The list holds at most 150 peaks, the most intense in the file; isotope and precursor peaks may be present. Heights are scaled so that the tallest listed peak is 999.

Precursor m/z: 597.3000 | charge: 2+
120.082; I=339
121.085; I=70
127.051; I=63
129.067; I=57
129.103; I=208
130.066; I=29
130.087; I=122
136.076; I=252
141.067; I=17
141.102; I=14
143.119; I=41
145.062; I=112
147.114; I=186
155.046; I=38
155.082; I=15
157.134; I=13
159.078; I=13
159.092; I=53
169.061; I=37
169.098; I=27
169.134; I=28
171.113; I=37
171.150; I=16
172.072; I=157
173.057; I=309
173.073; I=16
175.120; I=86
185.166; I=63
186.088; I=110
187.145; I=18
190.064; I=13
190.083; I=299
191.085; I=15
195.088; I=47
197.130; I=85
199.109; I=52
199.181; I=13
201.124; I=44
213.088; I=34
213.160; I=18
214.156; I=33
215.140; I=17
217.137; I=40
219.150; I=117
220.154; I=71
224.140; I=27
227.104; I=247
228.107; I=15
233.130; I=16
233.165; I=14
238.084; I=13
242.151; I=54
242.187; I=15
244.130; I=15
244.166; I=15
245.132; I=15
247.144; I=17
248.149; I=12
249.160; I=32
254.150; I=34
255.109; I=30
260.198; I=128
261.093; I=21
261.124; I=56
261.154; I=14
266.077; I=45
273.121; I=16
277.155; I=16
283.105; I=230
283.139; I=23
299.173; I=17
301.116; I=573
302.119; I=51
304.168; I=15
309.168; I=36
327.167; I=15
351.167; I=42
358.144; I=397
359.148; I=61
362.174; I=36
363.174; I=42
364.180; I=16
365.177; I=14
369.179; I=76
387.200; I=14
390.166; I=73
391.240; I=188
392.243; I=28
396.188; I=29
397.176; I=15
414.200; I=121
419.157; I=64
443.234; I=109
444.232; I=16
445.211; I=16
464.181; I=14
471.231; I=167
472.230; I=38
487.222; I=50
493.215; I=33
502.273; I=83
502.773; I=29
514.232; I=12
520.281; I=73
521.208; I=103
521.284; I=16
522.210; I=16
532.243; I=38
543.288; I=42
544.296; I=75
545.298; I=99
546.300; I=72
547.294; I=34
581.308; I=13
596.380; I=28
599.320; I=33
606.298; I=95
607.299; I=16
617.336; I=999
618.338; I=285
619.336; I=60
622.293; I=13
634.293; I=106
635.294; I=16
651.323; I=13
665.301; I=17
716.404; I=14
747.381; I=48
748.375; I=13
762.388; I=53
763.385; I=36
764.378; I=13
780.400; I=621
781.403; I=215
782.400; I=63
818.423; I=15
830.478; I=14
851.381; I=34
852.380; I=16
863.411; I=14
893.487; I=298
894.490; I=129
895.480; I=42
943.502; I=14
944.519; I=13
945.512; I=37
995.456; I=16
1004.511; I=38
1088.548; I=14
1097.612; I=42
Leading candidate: DGQLYPEMIK
ID confidence: 99%
Other contenders: none
PTMs: none
Precursor mass error: +4.7 ppm
Intensity explained: 65%
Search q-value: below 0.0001
Protein: Oil body-associated protein 1A (OBAP1A, Q9ZVY7)
Position in protein: 174-183
Observed mass: 1192.585 Da
Annotated peaks: 129.10 y(1)-H2O, 130.09 y(1)-NH3, 136.08 imm(Y), 145.06 a(2), 147.11 y(1), 155.05 b(2)-H2O, 173.06 b(2), 186.09 int. GQ, 199.11 int. PE-CO, 214.16 int. QL-CO, 217.14 int. MI-CO, 227.10 int. PE, 228.11 int. PE 13C, 233.13 int. YP-CO, 242.15 int. QL, 242.19 y(2)-H2O, 245.13 int. MI, 249.16 int. LY-CO, 260.20 y(2), 261.09 int. EM, 261.12 int. YP, 273.12 a(3), 277.16 int. LY, 283.11 b(3)-H2O, 299.17 int. GQL, 301.12 b(3), 302.12 b(3) 13C, 309.17 y(5)++, 358.14 int. PEM, 359.15 int. PEM 13C, 390.17 int. YPE, 391.24 y(3), 392.24 y(3) 13C, 396.19 b(4)-H2O, 397.18 b(4)-NH3, 414.20 b(4), 471.23 int. PEMI, 472.23 int. PEMI 13C, 502.27 y(4)-H2O, 520.28 y(4), 521.21 int. YPEM, 521.28 y(4) 13C, 522.21 int. YPEM 13C, 599.32 y(5)-H2O, 617.34 y(5), 618.34 y(5) 13C, 619.34 y(5) 13C2, 762.39 y(6)-H2O, 763.39 y(6)-H2O 13C, 780.40 y(6), 781.40 y(6) 13C, 782.40 y(6) 13C2, 893.49 y(7), 894.49 y(7) 13C, 1004.51 y(8)-NH3

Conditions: The biological material was derived from Arabidopsis thaliana. Experimental condition: strain: Col-0; genotype: wild type; material: seedlings (cotyledons); treatment: lincomycin; time: 6 days after sowing; extract: soluble protein fraction. Cleaved with trypsin. Acquired on Q Exactive.